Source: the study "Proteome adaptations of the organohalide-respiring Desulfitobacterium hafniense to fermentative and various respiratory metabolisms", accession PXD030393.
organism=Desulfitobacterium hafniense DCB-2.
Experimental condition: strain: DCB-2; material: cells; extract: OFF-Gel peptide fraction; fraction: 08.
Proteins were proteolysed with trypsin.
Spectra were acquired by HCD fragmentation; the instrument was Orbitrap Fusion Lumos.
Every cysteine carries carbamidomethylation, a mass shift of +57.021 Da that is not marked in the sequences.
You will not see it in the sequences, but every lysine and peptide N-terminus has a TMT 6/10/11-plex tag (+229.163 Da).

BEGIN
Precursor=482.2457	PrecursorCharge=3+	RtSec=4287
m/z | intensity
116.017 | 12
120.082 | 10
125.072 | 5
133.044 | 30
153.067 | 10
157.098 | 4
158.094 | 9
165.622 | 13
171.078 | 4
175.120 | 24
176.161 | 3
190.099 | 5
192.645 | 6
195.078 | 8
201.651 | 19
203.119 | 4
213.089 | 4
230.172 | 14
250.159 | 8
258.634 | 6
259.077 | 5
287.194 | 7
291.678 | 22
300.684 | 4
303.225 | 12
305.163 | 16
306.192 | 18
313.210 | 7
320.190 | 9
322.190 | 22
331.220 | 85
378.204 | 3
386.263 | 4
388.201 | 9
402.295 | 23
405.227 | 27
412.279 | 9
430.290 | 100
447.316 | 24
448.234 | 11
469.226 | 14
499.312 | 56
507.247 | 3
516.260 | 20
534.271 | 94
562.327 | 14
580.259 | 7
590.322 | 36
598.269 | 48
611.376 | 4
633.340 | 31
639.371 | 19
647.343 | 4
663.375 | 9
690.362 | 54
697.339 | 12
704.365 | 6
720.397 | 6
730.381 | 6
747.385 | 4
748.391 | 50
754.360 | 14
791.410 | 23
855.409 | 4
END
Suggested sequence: TVCTGVEM[Oxidation]FR
Match confidence: 99%
Monoisotopic mass: 1443.7053 Da
Share of listed intensity explained: 69%
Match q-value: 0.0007
Stretches of unproven order: none
Explained peaks:
immonium F	120.082
immonium C(cam)	133.044
int. GV	157.098
y1-NH3	158.094
y1	175.120
intact tag	230.172
a1	303.225
y2-NH3	305.163
y2	322.190
b1	331.220
a2	402.295
y3-CH4SO	405.227
b2-H2O	412.279
b2	430.290
y3	469.226
y4-CH4SO	534.271
a3	562.327
y4-H2O	580.259
b3	590.322
y4	598.269
y5-CH4SO	633.340
y6-CH4SO	690.362
y5	697.339
a5	720.397
b5-H2O	730.381
b5	748.391
y6	754.360
y7-CH4SO	791.410
y7	855.409